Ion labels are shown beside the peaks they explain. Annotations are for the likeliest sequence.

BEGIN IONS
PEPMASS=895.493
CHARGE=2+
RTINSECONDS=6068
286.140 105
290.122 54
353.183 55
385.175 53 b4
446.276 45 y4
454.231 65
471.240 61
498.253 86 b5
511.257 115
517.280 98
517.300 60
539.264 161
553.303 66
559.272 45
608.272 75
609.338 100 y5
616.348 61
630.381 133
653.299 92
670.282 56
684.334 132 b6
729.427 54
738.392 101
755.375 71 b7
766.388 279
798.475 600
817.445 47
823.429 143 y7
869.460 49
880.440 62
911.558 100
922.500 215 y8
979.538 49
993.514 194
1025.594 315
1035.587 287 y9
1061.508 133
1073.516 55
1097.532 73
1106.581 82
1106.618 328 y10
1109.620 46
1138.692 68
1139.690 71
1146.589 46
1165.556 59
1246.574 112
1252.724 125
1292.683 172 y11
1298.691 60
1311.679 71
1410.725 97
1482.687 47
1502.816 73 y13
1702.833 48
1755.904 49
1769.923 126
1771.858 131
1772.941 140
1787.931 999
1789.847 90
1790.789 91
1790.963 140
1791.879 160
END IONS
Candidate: TADPLWALVDVYGLTR [highly likely, 90%]
Molecular formula: C83H128N20O24 | Calculated monoisotopic mass: 1788.9410 Da | Share of listed intensity explained: 21% | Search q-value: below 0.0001 | Source protein: E3 ubiquitin-protein ligase NEURL1 (NEURL1, O76050) | Protein positions: 196-211

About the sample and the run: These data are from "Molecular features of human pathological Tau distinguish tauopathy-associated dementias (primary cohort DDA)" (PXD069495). Sample: Homo sapiens. Experimental condition: material: cerebral cortex; clinical group: chronic traumatic encephalopathy; extract: sarkosyl-insoluble fraction. Protease: trypsin. What were the spectra measured on? timsTOF Pro.